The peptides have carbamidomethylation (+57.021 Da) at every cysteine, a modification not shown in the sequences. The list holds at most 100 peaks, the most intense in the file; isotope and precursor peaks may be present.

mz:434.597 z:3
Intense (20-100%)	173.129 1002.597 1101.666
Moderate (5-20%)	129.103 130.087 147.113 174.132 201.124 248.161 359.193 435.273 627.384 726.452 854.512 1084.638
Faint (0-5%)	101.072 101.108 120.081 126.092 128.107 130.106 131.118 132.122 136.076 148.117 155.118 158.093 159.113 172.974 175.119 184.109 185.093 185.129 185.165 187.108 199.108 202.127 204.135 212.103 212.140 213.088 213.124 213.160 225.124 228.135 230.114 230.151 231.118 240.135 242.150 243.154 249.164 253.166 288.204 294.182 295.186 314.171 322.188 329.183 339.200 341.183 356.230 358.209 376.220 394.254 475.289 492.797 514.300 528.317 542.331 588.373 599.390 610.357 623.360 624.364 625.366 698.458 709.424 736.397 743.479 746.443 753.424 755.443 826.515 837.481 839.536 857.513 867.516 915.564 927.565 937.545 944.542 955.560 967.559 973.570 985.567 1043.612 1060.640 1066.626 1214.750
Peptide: SLVNK[+14.0157]GTLVQTK
ID confidence: 0.85
Formula: C57H104N16O18
Matched intensity: 73%
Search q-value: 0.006
Protein: Histone H1.1 (H1-1, P43275)
Protein positions: 88-99
Residues the ladder does not order: N4-K5, G6-T7
Marked peaks: 147.113 [y1], 248.161 [y2], 376.220 [y3], 475.289 [y4], 588.373 [y5], 746.443 [y7], 1002.597 [y9], 1101.666 [y10], 1214.750 [y11], 201.124 [b2], 129.103 [y1-H2O], 130.087 [y1-NH3], 230.151 [y2-H2O], 358.209 [y3-H2O], 359.193 [y3-NH3], 985.567 [y9-NH3], 492.797 [y9-H2O^2], 1084.638 [y10-NH3], 542.331 [y10-H2O^2], 173.129 [a2], 185.165 [internal LV-CO], 212.103 [internal QT-H2O], 213.160 [internal LV], 228.135 [internal VQ], 230.114 [internal QT], 329.183 [internal VQT], 356.230 [internal VNK[+14.0157]], 101.072 [imm. Q], 101.108 [imm. K], 130.106 [y1-H2O+i], 148.117 [y1+i], 174.132 [a2+i], 202.127 [b2+i], 231.118 [internal QT+i], 249.164 [y2+i]

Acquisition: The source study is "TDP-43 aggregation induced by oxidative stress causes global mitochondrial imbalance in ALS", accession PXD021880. Source organism: Mus musculus. Cleaved with trypsin. Measured on Q Exactive HF. These are deconvoluted peaks, so an ion of higher charge, the precursor included, can appear at its 1+ m/z.